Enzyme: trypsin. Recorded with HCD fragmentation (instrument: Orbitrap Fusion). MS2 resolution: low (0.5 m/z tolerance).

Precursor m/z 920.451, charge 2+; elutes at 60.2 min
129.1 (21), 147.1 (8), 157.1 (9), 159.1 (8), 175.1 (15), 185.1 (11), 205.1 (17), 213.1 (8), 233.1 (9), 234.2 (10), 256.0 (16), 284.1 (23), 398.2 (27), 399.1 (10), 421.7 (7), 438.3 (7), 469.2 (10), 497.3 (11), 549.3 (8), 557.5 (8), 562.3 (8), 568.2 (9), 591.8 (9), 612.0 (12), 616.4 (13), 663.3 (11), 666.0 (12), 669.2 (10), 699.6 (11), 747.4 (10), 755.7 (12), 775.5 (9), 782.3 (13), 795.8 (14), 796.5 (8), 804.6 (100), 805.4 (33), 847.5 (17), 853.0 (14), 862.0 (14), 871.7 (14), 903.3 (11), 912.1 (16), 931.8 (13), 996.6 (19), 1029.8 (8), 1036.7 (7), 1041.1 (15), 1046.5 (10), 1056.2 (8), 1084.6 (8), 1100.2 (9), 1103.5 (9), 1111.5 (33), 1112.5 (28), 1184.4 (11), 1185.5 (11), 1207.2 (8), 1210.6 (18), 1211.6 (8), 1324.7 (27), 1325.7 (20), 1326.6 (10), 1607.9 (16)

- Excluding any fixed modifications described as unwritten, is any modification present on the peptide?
  Nope.

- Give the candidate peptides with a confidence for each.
  TMPWNVDTLSKEGFSK
Posterior probability: 99%
Next best: n/a

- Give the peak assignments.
  - 129.1: y1-H2O
- 147.1: y1
- 159.1: Imm-W
- 205.1: a2
- 233.1: b2
- 234.2: y2
- 438.3: y4
- 549.3: y5-H2O
- 782.3: y7
- 804.6: y14++
- 847.5: b15++
- 996.6: y9
- 1111.5: y10
- 1112.5: y10 iso1
- 1210.6: y11
- 1211.6: y11 iso1
- 1324.7: y12
- 1325.7: y12 iso1
- 1607.9: y14

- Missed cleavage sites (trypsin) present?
  1 left uncut: after K11.

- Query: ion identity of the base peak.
  m/z 804.6, ion y14++, the last 14 residues (PWNVDTLSKEGFSK), charge 2+.